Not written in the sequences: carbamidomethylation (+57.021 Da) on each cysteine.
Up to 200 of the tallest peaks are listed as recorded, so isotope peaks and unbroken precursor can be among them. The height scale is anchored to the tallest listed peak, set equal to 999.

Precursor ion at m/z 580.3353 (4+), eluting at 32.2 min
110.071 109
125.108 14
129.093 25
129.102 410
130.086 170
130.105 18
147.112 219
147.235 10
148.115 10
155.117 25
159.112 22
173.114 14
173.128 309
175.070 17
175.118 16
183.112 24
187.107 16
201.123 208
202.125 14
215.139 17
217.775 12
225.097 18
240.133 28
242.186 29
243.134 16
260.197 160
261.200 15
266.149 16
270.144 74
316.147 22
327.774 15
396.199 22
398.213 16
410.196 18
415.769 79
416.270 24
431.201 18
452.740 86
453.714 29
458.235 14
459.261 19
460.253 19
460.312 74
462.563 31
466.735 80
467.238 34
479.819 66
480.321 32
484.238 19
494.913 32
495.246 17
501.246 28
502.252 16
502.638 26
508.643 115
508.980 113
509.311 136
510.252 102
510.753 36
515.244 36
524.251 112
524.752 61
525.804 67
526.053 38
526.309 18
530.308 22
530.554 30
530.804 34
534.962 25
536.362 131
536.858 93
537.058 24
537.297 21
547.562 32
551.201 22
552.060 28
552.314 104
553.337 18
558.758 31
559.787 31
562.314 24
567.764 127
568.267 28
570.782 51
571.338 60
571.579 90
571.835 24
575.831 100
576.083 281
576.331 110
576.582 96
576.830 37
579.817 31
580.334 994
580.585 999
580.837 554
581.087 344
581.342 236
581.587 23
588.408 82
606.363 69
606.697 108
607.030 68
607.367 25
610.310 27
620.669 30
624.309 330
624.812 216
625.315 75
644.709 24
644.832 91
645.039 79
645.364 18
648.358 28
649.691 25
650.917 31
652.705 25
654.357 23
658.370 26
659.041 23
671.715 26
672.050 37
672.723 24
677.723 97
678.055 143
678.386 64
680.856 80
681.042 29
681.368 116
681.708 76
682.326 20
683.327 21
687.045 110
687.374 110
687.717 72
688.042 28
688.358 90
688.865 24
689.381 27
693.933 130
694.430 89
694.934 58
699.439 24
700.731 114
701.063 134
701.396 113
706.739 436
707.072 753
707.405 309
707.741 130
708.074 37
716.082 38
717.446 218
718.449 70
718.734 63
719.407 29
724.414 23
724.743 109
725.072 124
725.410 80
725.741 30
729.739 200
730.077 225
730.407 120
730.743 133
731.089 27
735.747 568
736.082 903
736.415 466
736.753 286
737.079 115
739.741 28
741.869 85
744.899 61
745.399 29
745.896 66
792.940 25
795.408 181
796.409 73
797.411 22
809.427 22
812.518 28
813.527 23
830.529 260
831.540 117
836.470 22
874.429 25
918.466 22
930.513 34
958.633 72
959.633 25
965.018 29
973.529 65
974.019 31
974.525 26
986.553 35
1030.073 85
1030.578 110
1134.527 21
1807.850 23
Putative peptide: LSSVDRHHSVEIKIEKTVIK
Confidence: 0.99
Modified residues: none
Calculated mass: 2317.3118 Da
Error: +0.1 ppm
Matched intensity: 74%
Cleavages seen: 17 of 19
From protein: Scaffold attachment factor B2 (SAFB2, Q14151)
Precursor neutral mass: 2317.312 Da
Order not shown by the fragments: R6-H7, T17-V18
Identified fragments: 110.07 is Imm-H, 129.10 is y1-H2O, 130.09 is y1-NH3, 130.11 is y1-H2O isotope, 147.11 is y1, 148.12 is y1 isotope, 159.11 is int. SV-CO, 173.13 is a2, 175.07 is int. SS, 183.11 is b2-H2O, 187.11 is int. SV, 201.12 is b2, 202.13 is b2 isotope, 215.14 is int. EI-CO, 225.10 is int. HS, 242.19 is y2-H2O, 243.13 is int. EI, 260.20 is y2, 261.20 is y2 isotope, 270.14 is b3-H2O, 398.21 is b7 2+, 415.77 is y7 2+, 416.27 is y7 2+ isotope, 458.24 is int. SVDR, 460.31 is y4, 466.74 is b8 2+, 467.24 is b8 2+ isotope, 479.82 is y8 2+, 480.32 is y8 2+ isotope, 484.24 is b5-H2O, 501.25 is b9-H2O 2+, 508.64 is y13 3+, 508.98 is y13 3+ isotope, 509.31 is y13 3+ 2nd isotope, 510.25 is b9 2+, 510.75 is b9 2+ isotope, 530.31 is y18 4+, 530.55 is y18 4+ isotope, 530.80 is y18 4+ 2nd isotope, 536.36 is y9 2+, 552.06 is y19 4+, 559.79 is b10 2+, 575.83 is prec-H2O 4+, 576.08 is prec-NH3 4+, 576.33 is prec-NH3 4+ isotope, 576.58 is prec-NH3 4+ 2nd isotope, 576.83 is prec-NH3 4+ 3rd isotope, 580.33 is prec 4+, 580.59 is prec 4+ isotope, 580.84 is prec 4+ 2nd isotope, 581.09 is prec 4+ 3rd isotope, 588.41 is y5, 606.36 is y15 3+, 606.70 is y15 3+ isotope, 607.03 is y15 3+ 2nd isotope, 607.37 is y15 3+ 3rd isotope, 624.31 is b11 2+, 624.81 is b11 2+ isotope, 625.32 is b11 2+ 2nd isotope, 644.71 is y16 3+, 677.72 is y17 3+, 678.06 is y17 3+ isotope, 678.39 is y17 3+ 2nd isotope, 680.86 is b12 2+, 687.05 is b18 3+, 687.37 is b18 3+ isotope, 693.93 is y12 2+, 694.43 is y12 2+ isotope, 694.93 is y12 2+ 2nd isotope, 699.44 is y6-H2O, 706.74 is y18 3+, 707.07 is y18 3+ isotope, 707.41 is y18 3+ 2nd isotope, 707.74 is y18 3+ 3rd isotope, 717.45 is y6, 718.45 is y6 isotope, 724.74 is b19 3+, 725.07 is b19 3+ isotope, 725.41 is b19 3+ 2nd isotope, 725.74 is b19 3+ 3rd isotope, 735.75 is y19 3+, 736.08 is y19 3+ isotope, 736.42 is y19 3+ 2nd isotope, 736.75 is y19 3+ 3rd isotope, 744.90 is b13 2+, 745.40 is b13 2+ isotope, 792.94 is b14-NH3 2+, 795.41 is b7, 796.41 is b7 isotope, 797.41 is b7 2nd isotope, 812.52 is y7-H2O, 813.53 is y7-H2O isotope, 830.53 is y7, 831.54 is y7 isotope, 958.63 is y8, 959.63 is y8 isotope, 1030.07 is b18 2+, 1030.58 is b18 2+ isotope

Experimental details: Species of origin: Homo sapiens. Digestion enzyme: trypsin. Dissociation method: HCD.